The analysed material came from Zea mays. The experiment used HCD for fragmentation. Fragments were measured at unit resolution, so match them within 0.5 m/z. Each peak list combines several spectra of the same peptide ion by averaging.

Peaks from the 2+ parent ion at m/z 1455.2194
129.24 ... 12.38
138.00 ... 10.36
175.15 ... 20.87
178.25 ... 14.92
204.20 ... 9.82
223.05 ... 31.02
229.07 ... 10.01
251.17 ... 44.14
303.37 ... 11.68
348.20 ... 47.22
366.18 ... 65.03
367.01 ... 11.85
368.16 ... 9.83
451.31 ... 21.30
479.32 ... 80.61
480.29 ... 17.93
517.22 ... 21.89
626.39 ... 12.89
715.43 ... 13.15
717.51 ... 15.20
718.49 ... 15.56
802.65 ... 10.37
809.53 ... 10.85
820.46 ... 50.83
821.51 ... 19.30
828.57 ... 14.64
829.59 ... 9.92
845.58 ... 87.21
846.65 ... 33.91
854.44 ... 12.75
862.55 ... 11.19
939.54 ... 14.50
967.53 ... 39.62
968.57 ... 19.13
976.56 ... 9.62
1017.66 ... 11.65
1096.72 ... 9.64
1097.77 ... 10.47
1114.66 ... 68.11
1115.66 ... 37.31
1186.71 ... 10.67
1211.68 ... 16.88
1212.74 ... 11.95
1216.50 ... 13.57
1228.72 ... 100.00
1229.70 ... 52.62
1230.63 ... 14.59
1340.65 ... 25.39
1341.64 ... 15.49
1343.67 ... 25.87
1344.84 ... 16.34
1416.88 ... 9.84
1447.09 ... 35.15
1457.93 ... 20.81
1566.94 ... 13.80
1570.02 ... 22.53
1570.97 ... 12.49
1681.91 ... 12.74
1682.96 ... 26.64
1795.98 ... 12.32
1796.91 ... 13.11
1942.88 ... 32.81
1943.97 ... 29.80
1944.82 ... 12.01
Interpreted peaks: {"y(1) +R": 175.15, "y(2) +Q": 303.37, "y(4) +TL": 517.22, "y(6) +SI": 717.51, "y(7) +Q": 845.58, "y(9) +GD": 1017.66, "y(10) +P": 1114.66, "y(11) +N": 1228.72, "y(12) +D": 1343.67, "y(14) +II": 1570.02, "y(17) +PFE": 1942.88, "b(2) +HI": 251.17, "b(3) +D": 366.18, "b(4) +L": 479.32, "b(7) +PED": 820.46, "b(8) +F": 967.53, "b(11) +PFE": 1340.65, "b(13) +II": 1566.94, "b(15) +DN": 1795.98, "y(7)-NH3": 828.57, "b(3)-H2O": 348.20, "a(2)": 223.05, "a(4)": 451.31, "a(8)": 939.54, "b(10) or y(11)-NH3": 1211.68, "b(14) or y(15)-NH3": 1681.91, "precursor-NH3²⁺": 1447.09, "b(3) M+1": 367.01, "b(4) M+1": 480.29, "b(7) M+1": 821.51, "y(7)-NH3 M+1": 829.59, "y(7) M+1": 846.65, "b(8) M+1": 968.57, "y(10) M+1": 1115.66, "y(11) M+1": 1229.70, "b(11) M+1": 1341.64, "y(12) M+1": 1344.84, "y(14) M+1": 1570.97, "b(15) M+1": 1796.91, "y(17) M+1": 1943.97}
Suggested sequence: HIDLPEDFPFEIIDNPGDQSITLQR - 99%
Chemical formula: C130H197N33O43
Calculated mass: 2908.4243 Da
Matched intensity: 80%
Backbone bonds with an ion: 15 of 24